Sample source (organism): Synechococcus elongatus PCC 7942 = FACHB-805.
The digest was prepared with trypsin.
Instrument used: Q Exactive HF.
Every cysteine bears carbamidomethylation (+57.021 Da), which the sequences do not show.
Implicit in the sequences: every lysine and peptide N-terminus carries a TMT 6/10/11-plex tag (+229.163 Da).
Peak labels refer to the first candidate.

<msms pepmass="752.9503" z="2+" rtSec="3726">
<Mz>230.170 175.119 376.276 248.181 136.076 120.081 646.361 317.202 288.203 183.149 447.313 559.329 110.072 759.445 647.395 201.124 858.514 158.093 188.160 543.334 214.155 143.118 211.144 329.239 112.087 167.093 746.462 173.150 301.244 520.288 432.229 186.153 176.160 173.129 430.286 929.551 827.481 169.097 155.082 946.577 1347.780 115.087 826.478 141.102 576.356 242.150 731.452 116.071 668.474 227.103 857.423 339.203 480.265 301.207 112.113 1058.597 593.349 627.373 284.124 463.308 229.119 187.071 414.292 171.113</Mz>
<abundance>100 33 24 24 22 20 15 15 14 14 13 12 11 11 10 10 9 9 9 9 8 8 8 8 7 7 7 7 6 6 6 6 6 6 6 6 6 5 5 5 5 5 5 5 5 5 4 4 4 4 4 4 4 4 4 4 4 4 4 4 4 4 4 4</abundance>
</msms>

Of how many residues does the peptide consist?
Length: 10 residues.

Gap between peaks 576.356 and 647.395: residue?
Here the gap is 71.039, a match for alanine (A) with its residue mass of 71.037.

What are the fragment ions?
230.170 intact tag, 376.276 y1, 646.361 b4, 317.202 b1, 447.313 y2, 559.329 b3, 759.445 b5, 647.395 y4, 858.514 b6, 746.462 y5, 430.286 b2, 929.551 b7, 946.577 y7, 576.356 y3, 731.452 a5, 1058.597 b8

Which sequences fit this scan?
1. SIESIVAEAK: 99%

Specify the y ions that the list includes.
y1, y2, y3, y4, y5 and y7.

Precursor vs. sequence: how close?
Computed m/z 752.9530, giving -3.6 ppm error.

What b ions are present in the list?
b1, b2, b3, b4, b5, b6, b7 and b8.